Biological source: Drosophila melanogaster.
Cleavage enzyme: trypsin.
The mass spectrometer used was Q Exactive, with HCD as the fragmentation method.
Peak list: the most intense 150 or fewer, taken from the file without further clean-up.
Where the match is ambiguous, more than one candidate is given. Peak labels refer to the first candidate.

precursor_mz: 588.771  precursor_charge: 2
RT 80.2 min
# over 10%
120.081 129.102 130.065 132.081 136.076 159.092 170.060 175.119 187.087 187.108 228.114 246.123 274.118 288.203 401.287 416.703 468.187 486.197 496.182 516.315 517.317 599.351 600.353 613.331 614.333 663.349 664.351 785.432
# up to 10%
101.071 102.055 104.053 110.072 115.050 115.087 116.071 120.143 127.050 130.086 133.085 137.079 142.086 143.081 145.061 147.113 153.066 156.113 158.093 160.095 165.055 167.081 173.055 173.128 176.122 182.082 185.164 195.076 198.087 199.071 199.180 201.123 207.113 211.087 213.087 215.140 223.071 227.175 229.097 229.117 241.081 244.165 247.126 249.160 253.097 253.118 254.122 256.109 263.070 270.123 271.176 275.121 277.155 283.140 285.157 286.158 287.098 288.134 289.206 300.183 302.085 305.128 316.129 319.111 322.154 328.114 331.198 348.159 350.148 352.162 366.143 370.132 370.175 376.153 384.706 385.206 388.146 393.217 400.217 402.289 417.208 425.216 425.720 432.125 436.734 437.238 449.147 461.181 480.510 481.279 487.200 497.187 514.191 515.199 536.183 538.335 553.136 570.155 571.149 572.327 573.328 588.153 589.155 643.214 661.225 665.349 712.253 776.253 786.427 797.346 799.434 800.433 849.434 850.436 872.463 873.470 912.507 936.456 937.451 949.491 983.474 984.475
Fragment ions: 175.119 [y1] | 288.203 [y2] | 401.287 [y3] | 516.315 [y4] | 663.349 [y5] | 849.434 [y6] | 425.216 [y6++] | 936.456 [y7] | 241.081 [b2] | 328.114 [b3] | 514.191 [b4] | 661.225 [b5] | 776.253 [b6] | 158.093 [y1-NH3] | 271.176 [y2-NH3] | 599.351 [y5-CH4SO] | 785.432 [y6-CH4SO] | 393.217 [y6-CH4SO++] | 416.703 [y6-NH3++] | 872.463 [y7-CH4SO] | 223.071 [b2-H2O] | 496.182 [b4-H2O] | 643.214 [b5-H2O] | 712.253 [b6-CH4SO] | 213.087 [a2] | 486.197 [a4] | 199.180 [internal II-CO] | 201.123 [internal DI-CO] | 227.175 [internal II] | 229.117 [internal DI] | 246.123 [internal SW-CO] | 256.109 [internal SW-H2O] | 263.070 [internal M[Oxidation]D] | 274.118 [internal SW] | 376.153 [internal M[Oxidation]DI] | 449.147 [internal WM[Oxidation]D] | 536.183 [internal SWM[Oxidation]D] | 101.071 [imm Q] | 102.055 [imm E] | 104.053 [imm M] | 159.092 [imm W] | 160.095 [imm W M+1] | 176.122 [y1 M+1] | 247.126 [internal SW-CO M+1] | 275.121 [internal SW M+1] | 289.206 [y2 M+1] | 402.289 [y3 M+1] | 417.208 [y6-NH3++ M+1] | 425.720 [y6++ M+1] | 487.200 [a4 M+1] | 497.187 [b4-H2O M+1] | 515.199 [b4 M+1] | 517.317 [y4 M+1] | 600.353 [y5-CH4SO M+1] | 664.351 [y5 M+1] | 665.349 [y5 M+2] | 850.436 [y6 M+1] | 873.470 [y7-CH4SO M+1] | 937.451 [y7 M+1]
Leading candidate: [Gln->pyro-Glu]-QESWM[Oxidation]DIIR, probability 0.99
Bond coverage: 7 of 8 | Observed mass: 1175.527 Da | Residues whose order the peaks leave open: Q1-E2